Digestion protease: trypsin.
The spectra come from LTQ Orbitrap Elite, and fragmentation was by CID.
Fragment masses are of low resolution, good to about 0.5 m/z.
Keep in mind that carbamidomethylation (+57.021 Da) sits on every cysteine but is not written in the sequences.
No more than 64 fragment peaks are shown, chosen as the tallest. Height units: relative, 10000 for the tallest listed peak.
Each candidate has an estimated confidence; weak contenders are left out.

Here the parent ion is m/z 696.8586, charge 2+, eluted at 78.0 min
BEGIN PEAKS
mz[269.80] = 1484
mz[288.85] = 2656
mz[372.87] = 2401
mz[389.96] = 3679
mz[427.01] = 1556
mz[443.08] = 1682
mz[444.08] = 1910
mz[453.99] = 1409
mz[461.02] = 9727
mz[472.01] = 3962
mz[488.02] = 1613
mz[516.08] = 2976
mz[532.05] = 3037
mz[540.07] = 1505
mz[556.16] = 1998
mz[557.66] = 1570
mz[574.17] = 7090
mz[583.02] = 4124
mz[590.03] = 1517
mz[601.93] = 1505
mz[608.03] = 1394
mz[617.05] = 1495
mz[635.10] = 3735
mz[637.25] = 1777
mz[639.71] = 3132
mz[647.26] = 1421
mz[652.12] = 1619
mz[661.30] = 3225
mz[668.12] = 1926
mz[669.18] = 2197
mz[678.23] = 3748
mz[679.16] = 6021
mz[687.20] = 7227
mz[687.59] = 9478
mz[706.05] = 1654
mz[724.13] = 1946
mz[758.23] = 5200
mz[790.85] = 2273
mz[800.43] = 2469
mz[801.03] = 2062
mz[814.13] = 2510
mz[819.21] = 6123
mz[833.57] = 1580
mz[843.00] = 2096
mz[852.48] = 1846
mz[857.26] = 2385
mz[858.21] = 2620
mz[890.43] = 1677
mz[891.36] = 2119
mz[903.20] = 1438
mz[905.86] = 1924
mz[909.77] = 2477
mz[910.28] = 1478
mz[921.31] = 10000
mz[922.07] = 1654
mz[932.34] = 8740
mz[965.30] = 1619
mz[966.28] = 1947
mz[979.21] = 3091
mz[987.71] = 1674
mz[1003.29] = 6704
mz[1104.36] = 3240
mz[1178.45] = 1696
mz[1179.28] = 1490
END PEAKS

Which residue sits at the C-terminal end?
Arginine [R].

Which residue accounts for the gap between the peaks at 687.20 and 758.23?
Difference 71.03, in line with alanine (A) (residue mass 71.04).

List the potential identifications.
DAADVYAIIATNR
Est. probability: 99%

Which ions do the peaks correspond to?
288.85 y2, 389.96 y3, 461.02 y4, 574.17 y5, 687.20 y6, 758.23 y7, 921.31 y8, 372.87 b4, 472.01 b5, 635.10 b6, 706.05 b7, 819.21 b8, 932.34 b9, 1003.29 b10, 1104.36 b11, 443.08 y4-H2O, 556.16 y5-H2O, 669.18 y6-H2O, 453.99 b5-H2O, 617.05 b6-H2O, 444.08 a5 or y4-NH3, 687.59 precursor-H2O^2

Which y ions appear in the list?
y2, y3, y4, y5, y6, y7 and y8.

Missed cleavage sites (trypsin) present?
It has none.

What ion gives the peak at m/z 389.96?
m/z 389.96 is labelled y3, which refers to the last 3 residues (TNR), charge 1+.